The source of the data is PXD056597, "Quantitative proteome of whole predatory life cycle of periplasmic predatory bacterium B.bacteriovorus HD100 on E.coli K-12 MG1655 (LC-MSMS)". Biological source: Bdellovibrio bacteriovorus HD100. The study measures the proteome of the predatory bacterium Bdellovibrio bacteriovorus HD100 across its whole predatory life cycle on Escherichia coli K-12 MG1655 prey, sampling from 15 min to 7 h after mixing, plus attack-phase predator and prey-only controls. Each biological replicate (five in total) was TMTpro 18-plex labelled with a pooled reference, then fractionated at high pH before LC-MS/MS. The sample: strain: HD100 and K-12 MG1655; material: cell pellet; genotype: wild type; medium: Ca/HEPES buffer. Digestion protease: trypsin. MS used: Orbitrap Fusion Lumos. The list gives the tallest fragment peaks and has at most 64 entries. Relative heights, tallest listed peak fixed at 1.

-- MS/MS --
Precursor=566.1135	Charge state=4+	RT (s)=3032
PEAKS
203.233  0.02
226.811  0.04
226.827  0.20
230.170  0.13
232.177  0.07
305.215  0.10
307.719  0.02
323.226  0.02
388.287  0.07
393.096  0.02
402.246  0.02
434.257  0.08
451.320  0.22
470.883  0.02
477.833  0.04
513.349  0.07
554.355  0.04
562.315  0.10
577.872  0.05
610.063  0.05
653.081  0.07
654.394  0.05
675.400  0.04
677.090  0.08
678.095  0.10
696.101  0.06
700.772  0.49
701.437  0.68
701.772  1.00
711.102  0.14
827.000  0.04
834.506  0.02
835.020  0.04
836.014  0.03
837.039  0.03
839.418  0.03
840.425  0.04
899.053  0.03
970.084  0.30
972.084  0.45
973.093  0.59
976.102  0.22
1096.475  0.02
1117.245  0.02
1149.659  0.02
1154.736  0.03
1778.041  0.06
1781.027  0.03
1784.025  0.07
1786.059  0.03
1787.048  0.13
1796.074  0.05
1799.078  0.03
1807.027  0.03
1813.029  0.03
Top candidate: [+304.2071]-EGALK[+304.2071]EAAK[+304.2071]K[+304.2071] (0.90)
Molecular formula: C77[13C]28H181N17[15N]8O27 | Precursor mass error: -0.5 ppm | Backbone bonds with an ion: 7 of 9 | Protein: Disulfide interchange protein (Bd0789, Q6MPQ8) | Taxon: Bdellovibrio bacteriovorus | Order taken from the database: G2-A3, A8-K9
Fragment ions:
| m/z | ion |
|---|---|
| 451.32 | y1+ |
| 477.83 | y3++ |
| 513.35 | y4++ |
| 1154.74 | y5+ |
| 577.87 | y5++ |
| 610.06 | y9+++ |
| 434.26 | b1+ |
| 562.32 | b3+ |
| 675.40 | b4+ |
| 554.36 | b5++ |
| 654.39 | b7++ |
| 305.22 | whole tag |